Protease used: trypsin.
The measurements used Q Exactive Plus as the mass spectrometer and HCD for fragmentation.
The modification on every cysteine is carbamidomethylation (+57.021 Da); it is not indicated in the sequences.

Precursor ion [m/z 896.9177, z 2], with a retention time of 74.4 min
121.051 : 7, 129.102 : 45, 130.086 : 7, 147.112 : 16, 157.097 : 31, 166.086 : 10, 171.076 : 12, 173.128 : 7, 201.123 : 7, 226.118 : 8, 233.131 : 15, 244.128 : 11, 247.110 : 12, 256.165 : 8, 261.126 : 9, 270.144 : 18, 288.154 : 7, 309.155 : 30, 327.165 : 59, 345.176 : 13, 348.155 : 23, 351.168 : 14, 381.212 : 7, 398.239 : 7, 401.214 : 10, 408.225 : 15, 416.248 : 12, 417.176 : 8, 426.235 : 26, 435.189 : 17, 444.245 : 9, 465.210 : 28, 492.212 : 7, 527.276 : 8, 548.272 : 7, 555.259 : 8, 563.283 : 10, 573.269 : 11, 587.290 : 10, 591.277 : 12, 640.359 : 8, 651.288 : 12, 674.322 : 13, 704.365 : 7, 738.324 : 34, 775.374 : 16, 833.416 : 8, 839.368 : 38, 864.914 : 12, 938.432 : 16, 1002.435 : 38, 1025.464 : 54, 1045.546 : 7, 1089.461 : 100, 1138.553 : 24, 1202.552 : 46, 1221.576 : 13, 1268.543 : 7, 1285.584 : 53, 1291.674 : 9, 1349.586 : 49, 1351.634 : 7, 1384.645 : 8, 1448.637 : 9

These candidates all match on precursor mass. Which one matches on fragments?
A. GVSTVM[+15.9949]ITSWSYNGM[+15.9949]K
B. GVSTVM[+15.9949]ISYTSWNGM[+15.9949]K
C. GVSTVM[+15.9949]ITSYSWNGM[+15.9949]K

Choice B (GVSTVM[+15.9949]ISYTSWNGM[+15.9949]K). Matched b and y ions by option: 13 for A, 17 for B and 15 for C.

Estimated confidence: firm, 99%
Interpreted peaks:
y1 147.112
y3 351.168
y4 465.210
y5 651.288
y6 738.324
y7 839.368
y8 1002.435
y9 1089.461
y10 1202.552
y11 1349.586
y12 1448.637
b2 157.097
b3 244.128
b4 345.176
b5 444.245
b6 591.277
b7 704.365
y1-NH3 130.086
y4-CH4SO 401.214
y5-CH4SO 587.290
y6-CH4SO 674.322
y7-CH4SO 775.374
y8-CH4SO 938.432
y9-CH4SO 1025.464
y10-CH4SO 1138.553
y11-CH4SO 1285.584
y12-CH4SO 1384.645
b3-H2O 226.118
b4-H2O 327.165
b5-H2O 426.235
b6-CH4SO 527.276
b6-H2O 573.269
a2 129.102
a5 416.248
a6 563.283
precursor-CH4SO^2 864.914
internal TV-CO 173.128
internal TV 201.123
internal M[+15.9949]I-CO 233.131
internal VM[+15.9949] 247.110
internal M[+15.9949]I 261.126
internal VST-H2O 270.144
internal VST 288.154
internal TVM[+15.9949] 348.155
internal STVM[+15.9949] 435.189